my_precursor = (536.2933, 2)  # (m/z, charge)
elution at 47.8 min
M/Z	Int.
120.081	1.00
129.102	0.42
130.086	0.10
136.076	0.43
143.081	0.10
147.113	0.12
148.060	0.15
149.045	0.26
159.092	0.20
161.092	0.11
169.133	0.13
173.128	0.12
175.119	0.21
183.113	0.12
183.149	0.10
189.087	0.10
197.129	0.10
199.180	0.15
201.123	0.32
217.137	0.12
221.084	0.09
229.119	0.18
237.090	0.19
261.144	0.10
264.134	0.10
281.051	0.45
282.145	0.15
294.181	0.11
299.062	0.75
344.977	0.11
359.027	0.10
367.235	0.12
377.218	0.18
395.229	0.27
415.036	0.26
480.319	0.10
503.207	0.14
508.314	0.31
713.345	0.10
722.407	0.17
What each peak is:
201.123: a2+
229.119: b2+
237.090: y2+
722.407: b7+
Peptide candidates:
1. EVVPPSIIMS (prob. 0.40)
2. GTLYELTFK (prob. 0.20)
The fragments do not clearly separate these candidates.
Neutral mass: 1070.572 Da

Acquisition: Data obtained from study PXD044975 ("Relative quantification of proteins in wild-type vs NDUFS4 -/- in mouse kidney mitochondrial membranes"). The specimen is from Mus musculus. Kidney mitochondrial membranes (20 µg) digested with trypsin in 0.5% deoxycholate for 48 h; deoxycholate removed by ethyl acetate extraction; nano C18 reverse-phase LC, 84 min gradient; Q Exactive Plus, HCD top-10 DDA, label-free. Conditions of this sample: material: kidney mitochondrial membranes; genotype: wild type; health: healthy; time: age 4-5 weeks. Digestion enzyme: trypsin. Spectra were acquired by HCD fragmentation.